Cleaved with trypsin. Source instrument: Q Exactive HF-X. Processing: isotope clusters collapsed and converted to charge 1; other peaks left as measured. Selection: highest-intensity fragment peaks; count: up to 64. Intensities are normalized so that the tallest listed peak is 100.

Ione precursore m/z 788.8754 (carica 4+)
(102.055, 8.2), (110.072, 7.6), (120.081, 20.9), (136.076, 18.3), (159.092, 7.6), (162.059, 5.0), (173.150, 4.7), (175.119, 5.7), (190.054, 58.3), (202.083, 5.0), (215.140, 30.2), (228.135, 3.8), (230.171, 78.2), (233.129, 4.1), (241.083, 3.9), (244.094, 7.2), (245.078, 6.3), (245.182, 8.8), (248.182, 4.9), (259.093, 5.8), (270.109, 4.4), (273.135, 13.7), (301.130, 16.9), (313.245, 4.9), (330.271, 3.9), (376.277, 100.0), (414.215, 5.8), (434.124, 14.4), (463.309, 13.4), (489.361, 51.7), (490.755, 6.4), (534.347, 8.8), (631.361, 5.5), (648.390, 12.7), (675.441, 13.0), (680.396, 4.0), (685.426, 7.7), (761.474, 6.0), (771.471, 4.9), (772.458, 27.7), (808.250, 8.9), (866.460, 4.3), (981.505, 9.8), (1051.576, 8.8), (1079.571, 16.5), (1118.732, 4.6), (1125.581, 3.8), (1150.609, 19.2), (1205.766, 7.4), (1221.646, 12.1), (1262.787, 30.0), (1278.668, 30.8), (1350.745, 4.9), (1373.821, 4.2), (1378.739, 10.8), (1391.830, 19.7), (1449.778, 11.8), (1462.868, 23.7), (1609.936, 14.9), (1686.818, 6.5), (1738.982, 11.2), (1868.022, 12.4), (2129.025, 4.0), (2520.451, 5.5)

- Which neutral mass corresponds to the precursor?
  Neutral mass = 4 × (m/z − 1.00728) = 3151.472 Da.

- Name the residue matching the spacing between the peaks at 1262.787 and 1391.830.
  The peaks are 129.043 apart, matching glutamate (E) with residue mass 129.043.

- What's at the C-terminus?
  It is lysine (K).

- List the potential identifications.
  {"[+42.0106]-M[+15.9949]EDMNEYSNIEEFAEGSK[+229.1629]INASK[+229.1629]": "confident"}

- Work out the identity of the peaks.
  102.055,imm E
120.081,imm F
136.076,imm Y
162.059,a1
190.054,b1
202.083,int. SN
228.135,int. NI
230.171,tag ion
241.083,int. EE-H2O
244.094,int. NE
245.078,int. ED
259.093,int. EE
376.277,y1
434.124,b3
463.309,y2
534.347,y3
631.361,y4-NH3
648.390,y4
761.474,y5
808.250,b6
1118.732,y6
1205.766,y7
1262.787,y8
1373.821,y9-H2O
1391.830,y9
1462.868,y10
1609.936,y11
1738.982,y12
1868.022,y13